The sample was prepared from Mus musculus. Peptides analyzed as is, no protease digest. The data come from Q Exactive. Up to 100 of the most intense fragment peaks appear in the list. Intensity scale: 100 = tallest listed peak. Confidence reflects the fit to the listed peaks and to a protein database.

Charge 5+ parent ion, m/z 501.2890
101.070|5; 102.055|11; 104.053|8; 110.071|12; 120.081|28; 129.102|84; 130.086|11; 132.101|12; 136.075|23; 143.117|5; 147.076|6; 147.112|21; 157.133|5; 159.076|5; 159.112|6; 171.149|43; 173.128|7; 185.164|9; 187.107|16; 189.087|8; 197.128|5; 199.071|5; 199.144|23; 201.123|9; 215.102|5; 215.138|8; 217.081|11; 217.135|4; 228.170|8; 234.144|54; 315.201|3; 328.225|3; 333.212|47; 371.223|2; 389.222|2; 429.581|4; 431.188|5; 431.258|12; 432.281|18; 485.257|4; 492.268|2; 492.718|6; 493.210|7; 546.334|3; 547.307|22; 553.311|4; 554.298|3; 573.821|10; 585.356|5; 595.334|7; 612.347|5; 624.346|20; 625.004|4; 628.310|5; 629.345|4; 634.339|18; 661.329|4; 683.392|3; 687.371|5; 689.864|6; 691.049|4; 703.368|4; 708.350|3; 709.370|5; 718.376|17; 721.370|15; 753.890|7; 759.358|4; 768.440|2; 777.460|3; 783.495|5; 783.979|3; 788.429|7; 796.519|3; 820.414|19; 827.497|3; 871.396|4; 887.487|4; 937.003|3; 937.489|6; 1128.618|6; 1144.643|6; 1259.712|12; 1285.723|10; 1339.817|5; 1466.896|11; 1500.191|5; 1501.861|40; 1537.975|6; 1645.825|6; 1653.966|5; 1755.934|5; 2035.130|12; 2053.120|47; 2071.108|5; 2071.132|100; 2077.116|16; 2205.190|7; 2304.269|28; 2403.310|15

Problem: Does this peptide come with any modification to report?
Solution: Nope.

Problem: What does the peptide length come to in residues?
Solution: Number of residues: 23.

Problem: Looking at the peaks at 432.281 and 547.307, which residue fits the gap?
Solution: The gap comes to 115.026. The residue that fits is aspartate (D), residue mass 115.027.

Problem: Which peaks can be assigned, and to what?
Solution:
m/z 2071.132: b19
m/z 129.102: y1-H2O
m/z 234.144: y2
m/z 2053.120: b19-H2O
m/z 333.212: y3
m/z 171.149: a2
m/z 2304.269: y21
m/z 199.144: b2
m/z 547.307: y5
m/z 147.112: y1
m/z 432.281: y4
m/z 634.339: y6
m/z 2077.116: y19
m/z 187.107: internal VS
m/z 721.370: y7
m/z 102.055: imm(E)
m/z 1466.896: b13
m/z 217.081: internal SE
m/z 130.086: y1-NH3
m/z 189.087: internal SE-CO
m/z 228.170: internal VK
m/z 2205.190: y20
m/z 159.112: internal VS-CO
m/z 199.071: internal SE-H2O
m/z 215.102: internal DV
m/z 783.495: b14²⁺
m/z 691.049: b19³⁺
m/z 315.201: y3-H2O
m/z 796.519: b7

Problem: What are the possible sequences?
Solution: VVVKKIETRDGKLVSESSDVVSK
Probability: 0.99

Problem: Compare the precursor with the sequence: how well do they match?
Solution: The calculated value is m/z 501.2886, and the resulting error is +0.9 ppm.